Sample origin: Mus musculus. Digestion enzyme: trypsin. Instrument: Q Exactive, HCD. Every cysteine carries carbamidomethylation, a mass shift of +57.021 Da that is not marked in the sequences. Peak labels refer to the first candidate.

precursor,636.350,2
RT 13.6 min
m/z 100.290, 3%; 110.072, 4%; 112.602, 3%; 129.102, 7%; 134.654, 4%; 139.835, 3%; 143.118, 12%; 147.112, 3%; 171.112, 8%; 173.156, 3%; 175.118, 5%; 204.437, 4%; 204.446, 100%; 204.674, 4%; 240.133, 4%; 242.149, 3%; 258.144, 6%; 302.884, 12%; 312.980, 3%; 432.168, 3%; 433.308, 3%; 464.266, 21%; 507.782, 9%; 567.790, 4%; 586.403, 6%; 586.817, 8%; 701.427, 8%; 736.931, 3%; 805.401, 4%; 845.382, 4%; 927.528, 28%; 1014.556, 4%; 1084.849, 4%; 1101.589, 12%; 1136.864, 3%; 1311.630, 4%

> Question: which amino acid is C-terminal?
R = arginine.

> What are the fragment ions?
175.12 -> y1 +R, 586.40 -> y5, 701.43 -> y6 +D, 927.53 -> y8 +PE, 464.27 -> y8^2, 1014.56 -> y9 +S, 507.78 -> y9^2, 1101.59 -> y10 +S, 586.82 -> y11^2 +A, 171.11 -> b2 +VA, 258.14 -> b3 +S, 240.13 -> b3-H2O, 143.12 -> a2

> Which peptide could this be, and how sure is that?
VASSPEDLKLGR (confidence 99%)

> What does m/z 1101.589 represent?
That's y10 at m/z 1101.589, in other words the last 10 residues (SSPEDLKLGR), charge 1+.